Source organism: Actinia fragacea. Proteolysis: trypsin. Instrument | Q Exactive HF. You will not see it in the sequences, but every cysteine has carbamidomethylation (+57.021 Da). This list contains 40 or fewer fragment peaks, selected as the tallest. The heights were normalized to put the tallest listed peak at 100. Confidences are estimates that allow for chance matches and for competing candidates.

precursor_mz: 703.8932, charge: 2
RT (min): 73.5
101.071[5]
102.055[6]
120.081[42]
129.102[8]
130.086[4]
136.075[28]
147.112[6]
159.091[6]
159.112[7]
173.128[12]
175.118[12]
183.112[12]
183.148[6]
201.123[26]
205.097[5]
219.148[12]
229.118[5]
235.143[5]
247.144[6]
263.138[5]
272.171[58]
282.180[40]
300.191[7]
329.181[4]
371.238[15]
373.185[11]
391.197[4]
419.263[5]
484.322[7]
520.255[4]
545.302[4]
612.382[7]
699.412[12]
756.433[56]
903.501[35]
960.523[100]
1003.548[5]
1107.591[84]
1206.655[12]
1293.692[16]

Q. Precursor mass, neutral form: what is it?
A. Mass (neutral) 1405.772 Da, computed as (m/z − 1.00728) × 2.

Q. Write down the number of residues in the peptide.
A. It contains 13 residues.

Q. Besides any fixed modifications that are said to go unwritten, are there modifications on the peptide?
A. None.

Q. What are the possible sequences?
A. ISVFGFGSQLVPR (99%)

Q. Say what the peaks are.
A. 101.071 = Q immonium, 120.081 = F immonium, 173.128 = a2, 175.118 = y1, 183.112 = b2-18, 201.123 = b2, 205.097 = internal FG, 219.148 = internal VF-28, 247.144 = internal VF, 272.171 = y2, 282.180 = b3-18, 300.191 = b3, 329.181 = internal SQL, 371.238 = y3, 391.197 = internal SVFG, 484.322 = y4, 612.382 = y5, 699.412 = y6, 756.433 = y7, 903.501 = y8, 960.523 = y9, 1107.591 = y10, 1206.655 = y11, 1293.692 = y12

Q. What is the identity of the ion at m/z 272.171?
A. m/z 272.171 represents y2, namely the last 2 residues (PR), charge 1+.

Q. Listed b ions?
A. b2 and b3.